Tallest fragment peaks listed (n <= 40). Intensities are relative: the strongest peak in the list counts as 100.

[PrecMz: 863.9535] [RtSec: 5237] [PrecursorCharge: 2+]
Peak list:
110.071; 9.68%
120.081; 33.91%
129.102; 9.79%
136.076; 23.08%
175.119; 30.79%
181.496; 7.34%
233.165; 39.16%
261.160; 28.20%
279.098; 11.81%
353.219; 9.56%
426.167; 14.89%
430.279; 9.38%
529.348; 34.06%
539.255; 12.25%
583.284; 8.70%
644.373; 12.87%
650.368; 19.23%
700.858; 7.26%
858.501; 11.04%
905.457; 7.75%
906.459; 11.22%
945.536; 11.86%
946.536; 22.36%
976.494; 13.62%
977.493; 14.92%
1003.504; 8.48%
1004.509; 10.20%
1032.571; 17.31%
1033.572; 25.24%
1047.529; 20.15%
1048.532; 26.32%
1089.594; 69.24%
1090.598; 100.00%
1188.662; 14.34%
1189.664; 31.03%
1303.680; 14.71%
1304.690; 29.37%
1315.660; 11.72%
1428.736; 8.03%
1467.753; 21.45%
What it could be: {"LFYDVGSSTIDVGVVR": 0.99}
PTMs: none
Error: -0.8 ppm
Cleavages seen: 11 of 15
Protein match: DnaK family protein (TGME49_226830, S8F106)
Location: 276-291
Peak assignments:
- 1089.594: y11+
- 233.165: a2+
- 529.348: y5+
- 120.081: imm(F)
- 175.119: y1+
- 261.160: b2+
- 136.076: imm(Y)
- 1032.571: y10+
- 426.167: int FYD
- 1303.680: y13+
- 1188.662: y12+
- 644.373: y6+
- 539.255: b4+
- 945.536: y9+
- 279.098: int YD
- 858.501: y8+
- 430.279: y4+

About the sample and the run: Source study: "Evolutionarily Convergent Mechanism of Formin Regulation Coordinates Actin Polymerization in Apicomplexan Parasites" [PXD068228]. The sample originates from Toxoplasma gondii ME49. enzyme=trypsin. Run on Orbitrap Eclipse.